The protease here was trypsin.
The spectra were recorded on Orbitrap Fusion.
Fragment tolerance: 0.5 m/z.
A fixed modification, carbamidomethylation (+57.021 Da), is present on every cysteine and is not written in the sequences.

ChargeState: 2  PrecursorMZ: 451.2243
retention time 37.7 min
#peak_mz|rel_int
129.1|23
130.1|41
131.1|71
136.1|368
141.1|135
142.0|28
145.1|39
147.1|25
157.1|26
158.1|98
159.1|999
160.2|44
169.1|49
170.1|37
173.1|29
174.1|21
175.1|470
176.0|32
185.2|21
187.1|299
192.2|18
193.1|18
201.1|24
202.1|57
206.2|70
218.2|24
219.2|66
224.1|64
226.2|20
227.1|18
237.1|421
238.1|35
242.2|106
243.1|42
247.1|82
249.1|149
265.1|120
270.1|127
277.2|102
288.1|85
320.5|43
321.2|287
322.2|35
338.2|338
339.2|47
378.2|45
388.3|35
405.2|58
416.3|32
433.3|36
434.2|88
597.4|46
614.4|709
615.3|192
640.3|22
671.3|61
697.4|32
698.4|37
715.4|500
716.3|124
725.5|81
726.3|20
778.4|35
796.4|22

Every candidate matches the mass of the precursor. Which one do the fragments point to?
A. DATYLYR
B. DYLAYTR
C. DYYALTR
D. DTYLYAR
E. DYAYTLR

Best fit: A
b and y ions matched in the spectrum: 6 for A, 1 for B, 1 for C, 1 for D and 4 for E.

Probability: 98%
Marked peaks:
159.1	a2
614.4	y4
715.4	y5
175.1	y1
136.1	imm Y
338.2	y2
187.1	b2
321.2	y2-NH3
615.3	y4 isotope
270.1	b3-H2O
716.3	y5 isotope
158.1	y1-NH3
434.2	y3-NH3
288.1	b3
169.1	b2-H2O
597.4	y4-NH3
698.4	y5-NH3
697.4	y5-H2O
157.1	y1-H2O